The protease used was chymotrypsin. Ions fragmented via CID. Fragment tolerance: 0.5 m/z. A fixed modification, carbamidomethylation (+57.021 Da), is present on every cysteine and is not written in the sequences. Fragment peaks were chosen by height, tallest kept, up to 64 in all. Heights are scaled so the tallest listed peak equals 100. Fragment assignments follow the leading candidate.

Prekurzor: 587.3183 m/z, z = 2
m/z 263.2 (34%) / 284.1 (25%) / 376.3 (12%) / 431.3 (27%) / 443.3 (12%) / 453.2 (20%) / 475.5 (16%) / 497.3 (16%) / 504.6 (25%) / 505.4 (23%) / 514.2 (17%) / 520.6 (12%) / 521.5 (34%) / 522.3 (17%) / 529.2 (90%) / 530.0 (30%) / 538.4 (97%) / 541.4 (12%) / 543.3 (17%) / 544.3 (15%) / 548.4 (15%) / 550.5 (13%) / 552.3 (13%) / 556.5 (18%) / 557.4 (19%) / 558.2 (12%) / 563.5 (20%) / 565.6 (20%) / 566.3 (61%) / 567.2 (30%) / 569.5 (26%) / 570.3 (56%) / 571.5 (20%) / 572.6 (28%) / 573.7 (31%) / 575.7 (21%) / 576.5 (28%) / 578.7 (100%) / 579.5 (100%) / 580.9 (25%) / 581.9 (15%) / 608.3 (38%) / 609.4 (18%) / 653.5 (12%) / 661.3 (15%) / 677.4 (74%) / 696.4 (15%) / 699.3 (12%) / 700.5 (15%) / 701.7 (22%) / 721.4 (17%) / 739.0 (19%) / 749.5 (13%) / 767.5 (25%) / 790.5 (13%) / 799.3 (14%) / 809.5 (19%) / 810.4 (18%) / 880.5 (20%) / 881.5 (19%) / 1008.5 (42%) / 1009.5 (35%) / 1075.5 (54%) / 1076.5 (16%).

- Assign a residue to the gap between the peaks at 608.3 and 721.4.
  The two peaks differ by 113.1; this matches leucine or isoleucine (L/I), residue mass 113.1.

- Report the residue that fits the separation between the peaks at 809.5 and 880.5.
  Peak-to-peak difference 71.0; matches alanine (A), residue mass 71.0.

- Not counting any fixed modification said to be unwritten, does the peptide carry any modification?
  Yes, the following: cyclisation to pyroglutamate on the N-terminus.

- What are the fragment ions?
  521.5 is y4, 608.3 is y5 +S, 721.4 is y6 +I, 475.5 is y8++ +VE, 453.2 is b4, 566.3 is b5 +I, 653.5 is b6 +S, 809.5 is b7 +R, 880.5 is b8 +A, 1008.5 is b9 +Q, 548.4 is b5-H2O, 578.7 is precursor-H2O++, 567.2 is b5 isotope, 609.4 is y5 isotope

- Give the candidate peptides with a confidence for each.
  [Gln->pyro-Glu]-QLVEISRAQF (confidence 0.99)

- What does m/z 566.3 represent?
  m/z 566.3 is b5: the first 5 residues (QLVEI), charge 1+.

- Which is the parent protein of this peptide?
  Alpha-2-HS-glycoprotein (AHSG, P12763, Bos taurus), residues 181 to 190.

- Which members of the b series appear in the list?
  b4, b5, b6, b7, b8 and b9.

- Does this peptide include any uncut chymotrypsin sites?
  Missed sites: 1, after L2.